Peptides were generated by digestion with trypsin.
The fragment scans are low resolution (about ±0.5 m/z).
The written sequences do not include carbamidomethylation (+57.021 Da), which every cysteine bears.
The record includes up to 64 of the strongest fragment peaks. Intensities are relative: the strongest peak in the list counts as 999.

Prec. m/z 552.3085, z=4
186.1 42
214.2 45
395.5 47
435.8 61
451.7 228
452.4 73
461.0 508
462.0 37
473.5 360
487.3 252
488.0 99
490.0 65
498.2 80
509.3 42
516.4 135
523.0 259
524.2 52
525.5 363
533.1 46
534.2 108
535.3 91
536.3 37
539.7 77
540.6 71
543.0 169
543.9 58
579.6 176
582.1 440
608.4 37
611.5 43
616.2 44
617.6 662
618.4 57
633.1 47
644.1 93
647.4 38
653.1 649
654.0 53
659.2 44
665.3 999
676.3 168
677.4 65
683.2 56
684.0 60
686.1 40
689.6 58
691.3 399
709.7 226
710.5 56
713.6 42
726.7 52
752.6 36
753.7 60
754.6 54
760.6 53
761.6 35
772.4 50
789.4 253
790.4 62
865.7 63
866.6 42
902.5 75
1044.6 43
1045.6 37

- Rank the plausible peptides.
  NVFDEAILAALEPPEPPKKK
Confidence: 0.99
Competing matches: none found

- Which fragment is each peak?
  - a2, 186.1
- b2, 214.2
- y8 2+, 461.0
- y13 3+, 473.5
- b9 2+, 487.3
- b10 2+, 523.0
- y9 2+, 525.5
- b11 2+, 579.6
- y10 2+, 582.1
- y11 2+, 617.6
- b12 2+ or y12-H2O 2+, 644.1
- y12 2+, 653.1
- y18 3+, 665.3
- b6, 676.3
- b6 isotope, 677.4
- y13 2+, 709.7
- y6, 726.7
- b7-NH3, 772.4
- b7, 789.4
- b7 isotope, 790.4
- b10, 1044.6

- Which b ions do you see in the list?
  b2, b6, b7, b9, b10 and b11.

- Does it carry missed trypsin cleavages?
  Total missed: 2 (after K18 and K19).

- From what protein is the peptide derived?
  Cdc42-like protein (CGI_10000237, K1PJ53), residues 167 to 186 (not unique: other genes encoding it, 2).